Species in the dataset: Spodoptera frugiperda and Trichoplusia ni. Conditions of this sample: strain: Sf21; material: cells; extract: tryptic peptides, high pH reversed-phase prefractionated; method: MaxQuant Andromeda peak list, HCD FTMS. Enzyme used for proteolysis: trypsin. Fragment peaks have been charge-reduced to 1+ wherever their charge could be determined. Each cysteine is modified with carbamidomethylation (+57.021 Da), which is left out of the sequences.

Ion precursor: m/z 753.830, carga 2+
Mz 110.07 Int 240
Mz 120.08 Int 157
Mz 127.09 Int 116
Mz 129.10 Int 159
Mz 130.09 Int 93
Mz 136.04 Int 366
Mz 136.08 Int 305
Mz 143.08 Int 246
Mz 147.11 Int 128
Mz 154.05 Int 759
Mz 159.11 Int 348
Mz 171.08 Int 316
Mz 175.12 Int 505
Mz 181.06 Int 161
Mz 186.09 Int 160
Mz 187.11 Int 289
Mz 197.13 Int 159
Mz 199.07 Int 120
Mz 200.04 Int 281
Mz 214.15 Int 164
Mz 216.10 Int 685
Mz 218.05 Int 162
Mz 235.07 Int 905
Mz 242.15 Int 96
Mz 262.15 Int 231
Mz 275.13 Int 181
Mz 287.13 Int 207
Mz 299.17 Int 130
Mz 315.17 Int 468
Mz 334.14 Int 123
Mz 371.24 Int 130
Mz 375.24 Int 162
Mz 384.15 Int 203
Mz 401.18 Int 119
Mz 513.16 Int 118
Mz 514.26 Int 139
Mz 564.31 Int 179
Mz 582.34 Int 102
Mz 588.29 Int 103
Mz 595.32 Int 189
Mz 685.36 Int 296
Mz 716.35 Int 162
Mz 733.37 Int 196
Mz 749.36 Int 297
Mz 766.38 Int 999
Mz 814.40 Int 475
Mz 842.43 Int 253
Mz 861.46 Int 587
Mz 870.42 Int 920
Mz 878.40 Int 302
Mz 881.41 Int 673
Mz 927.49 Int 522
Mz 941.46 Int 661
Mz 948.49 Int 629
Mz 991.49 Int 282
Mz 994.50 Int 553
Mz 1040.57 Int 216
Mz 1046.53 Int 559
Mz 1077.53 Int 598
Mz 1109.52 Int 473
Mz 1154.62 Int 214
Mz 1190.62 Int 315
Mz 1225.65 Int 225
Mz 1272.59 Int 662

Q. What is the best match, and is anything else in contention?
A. SM[+15.9949]YDLDGNGYISR
P(correct): 0.99

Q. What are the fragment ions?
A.
imm(Y): 136.08
b2-CH4SO: 171.08
y1: 175.12
b2: 235.07
y2: 262.15
b3-CH4SO: 334.14
y3: 375.24
b4: 513.16
y5: 595.32
y7-NH3: 749.36
y7: 766.38
y8: 881.41
y9: 994.50
y10: 1109.52
y11: 1272.59

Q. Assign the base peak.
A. m/z 766.38: y7, the last 7 residues (GNGYISR), charge 1+.